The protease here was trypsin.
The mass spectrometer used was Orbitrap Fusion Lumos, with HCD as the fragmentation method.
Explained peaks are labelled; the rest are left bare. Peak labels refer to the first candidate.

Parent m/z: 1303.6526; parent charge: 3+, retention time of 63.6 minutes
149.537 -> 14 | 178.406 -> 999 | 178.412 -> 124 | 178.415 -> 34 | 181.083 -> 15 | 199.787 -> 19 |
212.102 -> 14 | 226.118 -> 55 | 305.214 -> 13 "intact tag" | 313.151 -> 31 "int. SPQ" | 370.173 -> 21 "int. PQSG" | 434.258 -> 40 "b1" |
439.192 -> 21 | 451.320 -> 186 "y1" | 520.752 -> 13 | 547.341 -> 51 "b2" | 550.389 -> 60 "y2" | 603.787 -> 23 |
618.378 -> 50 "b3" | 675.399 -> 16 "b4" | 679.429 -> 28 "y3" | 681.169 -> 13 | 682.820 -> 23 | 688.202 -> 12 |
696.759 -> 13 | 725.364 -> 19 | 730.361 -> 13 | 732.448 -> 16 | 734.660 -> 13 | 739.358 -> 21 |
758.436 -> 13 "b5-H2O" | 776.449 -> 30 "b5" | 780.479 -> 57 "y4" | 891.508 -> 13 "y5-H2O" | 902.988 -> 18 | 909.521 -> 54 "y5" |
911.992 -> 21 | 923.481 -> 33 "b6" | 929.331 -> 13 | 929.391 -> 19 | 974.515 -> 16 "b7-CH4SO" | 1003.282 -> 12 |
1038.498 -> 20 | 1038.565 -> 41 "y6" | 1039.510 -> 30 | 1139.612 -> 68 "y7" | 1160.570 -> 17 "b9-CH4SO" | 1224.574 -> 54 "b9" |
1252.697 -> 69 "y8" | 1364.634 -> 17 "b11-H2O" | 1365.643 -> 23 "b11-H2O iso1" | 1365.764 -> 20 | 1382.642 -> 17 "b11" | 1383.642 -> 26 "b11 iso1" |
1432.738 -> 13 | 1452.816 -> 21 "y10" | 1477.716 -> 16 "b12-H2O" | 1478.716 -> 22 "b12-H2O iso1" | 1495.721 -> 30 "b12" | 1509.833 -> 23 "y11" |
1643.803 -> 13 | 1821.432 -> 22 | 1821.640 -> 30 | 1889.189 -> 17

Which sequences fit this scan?
(tmtpro)-ELAGTM(ox)DGEGTLFQTESPQSGSILTEETEVK(tmtpro) (prob. 99%)

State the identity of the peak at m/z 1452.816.
mz=1452.816; ion=y10; description=the last 10 residues (SILTEETEVK), charge 1+

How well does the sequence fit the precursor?
We calculate m/z 1303.6533, so the error is -0.6 ppm.

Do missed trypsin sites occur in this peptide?
No missed sites.

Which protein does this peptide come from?
Pre-B-cell leukemia transcription factor-interacting protein 1 (PBXIP1, Q96AQ6), residues 51 to 81.